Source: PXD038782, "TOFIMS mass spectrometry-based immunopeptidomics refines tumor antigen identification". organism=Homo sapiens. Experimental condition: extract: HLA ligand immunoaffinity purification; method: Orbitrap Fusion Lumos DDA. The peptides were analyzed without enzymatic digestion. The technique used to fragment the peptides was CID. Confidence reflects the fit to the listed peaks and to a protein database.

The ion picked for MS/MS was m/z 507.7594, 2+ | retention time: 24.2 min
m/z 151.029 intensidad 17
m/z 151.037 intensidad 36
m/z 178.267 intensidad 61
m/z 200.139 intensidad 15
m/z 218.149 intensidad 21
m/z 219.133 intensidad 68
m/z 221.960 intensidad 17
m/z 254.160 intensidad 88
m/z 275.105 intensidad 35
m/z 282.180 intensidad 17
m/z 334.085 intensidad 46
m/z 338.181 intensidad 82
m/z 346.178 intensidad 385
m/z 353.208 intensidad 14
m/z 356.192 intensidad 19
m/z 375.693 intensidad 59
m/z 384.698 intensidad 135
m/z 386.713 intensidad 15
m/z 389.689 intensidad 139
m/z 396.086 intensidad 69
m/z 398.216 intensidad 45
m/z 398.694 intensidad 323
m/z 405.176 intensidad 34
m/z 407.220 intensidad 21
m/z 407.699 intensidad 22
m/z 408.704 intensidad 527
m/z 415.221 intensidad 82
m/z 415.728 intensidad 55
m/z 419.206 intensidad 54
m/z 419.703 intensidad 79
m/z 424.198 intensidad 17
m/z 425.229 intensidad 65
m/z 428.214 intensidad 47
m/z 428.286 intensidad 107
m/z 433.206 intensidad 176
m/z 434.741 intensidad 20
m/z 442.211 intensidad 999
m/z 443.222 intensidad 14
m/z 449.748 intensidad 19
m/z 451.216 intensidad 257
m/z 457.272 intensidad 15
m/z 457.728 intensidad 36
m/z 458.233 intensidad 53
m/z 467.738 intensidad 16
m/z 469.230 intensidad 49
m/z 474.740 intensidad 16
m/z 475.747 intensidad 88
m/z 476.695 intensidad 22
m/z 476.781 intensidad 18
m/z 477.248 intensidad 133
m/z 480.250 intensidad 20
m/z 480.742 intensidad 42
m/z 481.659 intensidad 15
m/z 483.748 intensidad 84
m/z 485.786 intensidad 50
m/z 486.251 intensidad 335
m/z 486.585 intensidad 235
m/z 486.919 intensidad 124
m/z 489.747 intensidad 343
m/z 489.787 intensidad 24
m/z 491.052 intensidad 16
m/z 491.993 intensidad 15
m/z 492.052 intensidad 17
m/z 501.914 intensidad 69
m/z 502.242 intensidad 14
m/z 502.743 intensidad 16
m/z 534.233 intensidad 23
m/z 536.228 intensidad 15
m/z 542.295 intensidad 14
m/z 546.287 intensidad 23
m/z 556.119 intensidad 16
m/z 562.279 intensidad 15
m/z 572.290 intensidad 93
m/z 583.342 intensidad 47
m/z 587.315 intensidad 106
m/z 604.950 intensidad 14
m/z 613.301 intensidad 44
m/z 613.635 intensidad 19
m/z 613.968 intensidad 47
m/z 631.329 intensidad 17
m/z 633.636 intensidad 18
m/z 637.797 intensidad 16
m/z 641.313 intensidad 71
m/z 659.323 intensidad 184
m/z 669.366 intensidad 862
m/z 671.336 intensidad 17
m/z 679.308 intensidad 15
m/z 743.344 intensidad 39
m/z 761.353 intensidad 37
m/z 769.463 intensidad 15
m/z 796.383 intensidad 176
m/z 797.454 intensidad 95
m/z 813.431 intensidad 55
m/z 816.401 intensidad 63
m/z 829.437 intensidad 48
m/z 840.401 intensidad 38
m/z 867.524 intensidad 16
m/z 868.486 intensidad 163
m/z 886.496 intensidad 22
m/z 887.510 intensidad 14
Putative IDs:
1) RPGNFSHSL: 99%
Molecular formula: C44H67N15O13; Calculated mass: 1013.5043 Da; Error: -0.0 ppm; Share of listed intensity explained: 30%; Bonds covered: 6 of 8; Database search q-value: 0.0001; Source protein: Acetyl-coenzyme A transporter 1 (SLC33A1, O00400); Residues: 15-23; Organism: Homo sapiens; Observed mass: 1013.504 Da; Order not fixed by the main ion series: R1-P2, G3-N4
Annotation:
| m/z | ion |
|---|---|
| 219.133 | y2 |
| 254.160 | b2 |
| 338.181 | y3-H2O |
| 356.192 | y3 |
| 389.689 | b7-H2O++ |
| 398.694 | b7++ |
| 425.229 | b4 |
| 433.206 | b8-H2O++ |
| 442.211 | b8++ |
| 443.222 | y4 |
| 572.290 | b5 |
| 631.329 | a6 |
| 641.313 | b6-H2O |
| 659.323 | b6 |
| 743.344 | y7-H2O |
| 761.353 | y7 |
| 796.383 | b7 |
| 840.401 | y8-H2O |